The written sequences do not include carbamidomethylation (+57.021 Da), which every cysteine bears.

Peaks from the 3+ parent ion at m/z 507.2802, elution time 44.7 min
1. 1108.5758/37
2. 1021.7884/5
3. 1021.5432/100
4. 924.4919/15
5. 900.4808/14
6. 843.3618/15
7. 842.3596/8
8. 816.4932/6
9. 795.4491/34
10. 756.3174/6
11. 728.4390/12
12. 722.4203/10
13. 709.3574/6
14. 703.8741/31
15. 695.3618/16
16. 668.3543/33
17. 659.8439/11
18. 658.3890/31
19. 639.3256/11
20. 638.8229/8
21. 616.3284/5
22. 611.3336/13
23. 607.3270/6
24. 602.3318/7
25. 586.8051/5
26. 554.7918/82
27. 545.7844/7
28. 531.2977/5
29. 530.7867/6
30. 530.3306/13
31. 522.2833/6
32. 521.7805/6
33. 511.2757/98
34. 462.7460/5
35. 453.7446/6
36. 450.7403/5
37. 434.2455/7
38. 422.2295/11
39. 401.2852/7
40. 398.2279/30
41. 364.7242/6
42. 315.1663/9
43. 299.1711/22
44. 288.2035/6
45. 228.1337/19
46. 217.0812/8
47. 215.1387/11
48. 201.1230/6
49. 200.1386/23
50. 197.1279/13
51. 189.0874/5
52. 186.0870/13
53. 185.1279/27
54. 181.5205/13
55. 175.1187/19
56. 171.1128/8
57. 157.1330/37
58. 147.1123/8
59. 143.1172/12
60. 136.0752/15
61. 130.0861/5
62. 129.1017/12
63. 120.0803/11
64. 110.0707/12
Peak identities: y1 (175.1187); y2 (288.2035); y3 (401.2852); y4 (530.3306); y5 (658.3890); y6 (795.4491); y6^2 (398.2279); y7 (924.4919); y7^2 (462.7460); y8 (1021.5432); y8^2 (511.2757); y9 (1108.5758); y9^2 (554.7918); y10^2 (611.3336); y11^2 (668.3543); y12^2 (703.8741); b2 (185.1279); b3 (299.1711); y7-H2O^2 (453.7446); y9-H2O^2 (545.7844); y10-H2O^2 (602.3318); y11-NH3^2 (659.8439); y12-NH3^2 (695.3618); a2 (157.1330); internal AN (186.0870); internal NL-CO (200.1386); internal LS (201.1230); internal NL (228.1337); internal NLS (315.1663); imm H (110.0707)
Best match: LANLSPEHQEIIR
Probability: 99%
Other contenders: none
Mods: none; Monoisotopic mass: 1518.8154 Da; Matched intensity: 72%; Cleavages seen: 12 of 12; Species: Toxoplasma gondii; Measured neutral mass: 1518.819 Da

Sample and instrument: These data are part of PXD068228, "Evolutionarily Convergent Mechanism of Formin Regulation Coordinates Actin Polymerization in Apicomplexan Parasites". The sample originates from Toxoplasma gondii ME49. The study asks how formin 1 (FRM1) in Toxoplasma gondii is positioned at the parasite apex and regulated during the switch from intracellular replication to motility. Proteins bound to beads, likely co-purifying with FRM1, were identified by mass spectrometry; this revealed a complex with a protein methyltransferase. Bead-bound proteins boiled in reducing buffer, partly separated on 12% Bis-Tris gel, Coomassie-stained, excised, reduced, alkylated, trypsin-digested in gel; 2 h C18 nanoLC on Orbitrap Eclipse, data-dependent HCD MS2. Conditions of this sample: strain: ME49; extract: in-gel tryptic digest. Digestion: trypsin. Mass spectrometer: Orbitrap Eclipse.